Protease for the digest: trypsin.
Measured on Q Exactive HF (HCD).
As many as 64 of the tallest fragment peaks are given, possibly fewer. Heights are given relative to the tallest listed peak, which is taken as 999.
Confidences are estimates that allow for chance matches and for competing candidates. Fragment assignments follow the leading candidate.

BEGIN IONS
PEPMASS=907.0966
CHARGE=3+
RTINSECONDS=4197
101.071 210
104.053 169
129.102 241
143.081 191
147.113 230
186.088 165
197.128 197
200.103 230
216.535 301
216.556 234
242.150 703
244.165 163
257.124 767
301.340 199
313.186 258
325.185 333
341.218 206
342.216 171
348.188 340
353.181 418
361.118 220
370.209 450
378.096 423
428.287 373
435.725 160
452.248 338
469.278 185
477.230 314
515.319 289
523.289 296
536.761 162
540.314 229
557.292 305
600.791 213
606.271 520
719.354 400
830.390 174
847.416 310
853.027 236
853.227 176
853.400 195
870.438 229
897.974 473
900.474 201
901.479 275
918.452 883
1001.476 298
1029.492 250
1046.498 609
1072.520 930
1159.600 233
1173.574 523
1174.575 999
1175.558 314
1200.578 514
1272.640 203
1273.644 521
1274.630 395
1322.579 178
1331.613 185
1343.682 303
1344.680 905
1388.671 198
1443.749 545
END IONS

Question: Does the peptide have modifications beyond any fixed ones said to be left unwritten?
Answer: No, nothing to report.

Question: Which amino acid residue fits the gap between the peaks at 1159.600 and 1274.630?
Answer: The peaks are 115.030 apart, matching aspartate (D) with residue mass 115.027.

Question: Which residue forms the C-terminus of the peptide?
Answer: K (lysine).

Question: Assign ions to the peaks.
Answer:
y1 +K 147.11
y3 +SN 348.19
y4 +E 477.23
y5 +E 606.27
y6 +I 719.35
y7 +Q 847.42
y8 +A 918.45
y9 +Q 1046.50
y10 +L 1159.60
y11 +D 1274.63
y12 +N 1388.67
b2 +AA 143.08
b3 +V 242.15
b4 +A 313.19
b9 870.44
b9(2+) 435.73
b10 +M 1001.48
b11 +A 1072.52
b11(2+) 536.76
b12 +Q 1200.58
b12(2+) 600.79
b13 +M 1331.61
y1-H2O 129.10
y7-NH3 830.39
y9-NH3 1029.49
internal-AQ 200.10
internal-MND 361.12
internal-AVAQ 370.21
imm Q 101.07
imm M 104.05

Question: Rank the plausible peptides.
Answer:
1. AAVAQASRDMAQMNDLQAQIEESNK [99%]

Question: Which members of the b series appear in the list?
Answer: b2, b3, b4, b9, b10, b11, b12 and b13.

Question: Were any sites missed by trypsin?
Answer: It contains 1, located after R8.

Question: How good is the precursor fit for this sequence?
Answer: Taking 907.0973 as the calculated m/z, the error equals -0.8 ppm.